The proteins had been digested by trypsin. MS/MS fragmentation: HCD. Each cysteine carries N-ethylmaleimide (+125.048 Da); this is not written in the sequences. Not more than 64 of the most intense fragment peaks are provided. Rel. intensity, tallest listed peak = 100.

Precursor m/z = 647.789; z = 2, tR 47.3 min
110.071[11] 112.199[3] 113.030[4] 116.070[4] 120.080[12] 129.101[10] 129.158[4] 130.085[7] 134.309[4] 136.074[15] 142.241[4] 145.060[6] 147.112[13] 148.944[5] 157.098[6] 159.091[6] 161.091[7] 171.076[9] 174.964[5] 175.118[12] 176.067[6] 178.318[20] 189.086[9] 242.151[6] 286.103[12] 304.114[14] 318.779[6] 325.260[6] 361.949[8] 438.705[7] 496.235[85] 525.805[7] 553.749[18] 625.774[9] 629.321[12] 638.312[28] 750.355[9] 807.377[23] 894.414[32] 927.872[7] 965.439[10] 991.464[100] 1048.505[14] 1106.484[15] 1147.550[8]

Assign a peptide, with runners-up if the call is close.
TSDPSGTCFVR, probability 99%

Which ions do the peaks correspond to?
120.080 (F immonium), 145.060 (int. SG), 161.091 (a2), 171.076 (b2-18), 175.118 (y1), 189.086 (b2), 286.103 (b3-18), 304.114 (b3), 438.705 (y7-18^2), 496.235 (y8^2), 553.749 (y9^2), 750.355 (y5), 807.377 (y6), 894.414 (y7), 991.464 (y8), 1106.484 (y9)

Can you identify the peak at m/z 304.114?
Ion: b3. m/z: 304.114. Corresponds to the first 3 residues (TSD), charge 1+.

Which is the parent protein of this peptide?
Phospholipid-transporting ATPase (AAT19DRAFT_10754, A0A2S9ZZP1, Rhodotorula toruloides), residues 330 to 340 (other genes whose proteins hold it: 4).

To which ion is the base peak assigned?
That's y8 at m/z 991.464, in other words the last 8 residues (PSGTCFVR), charge 1+.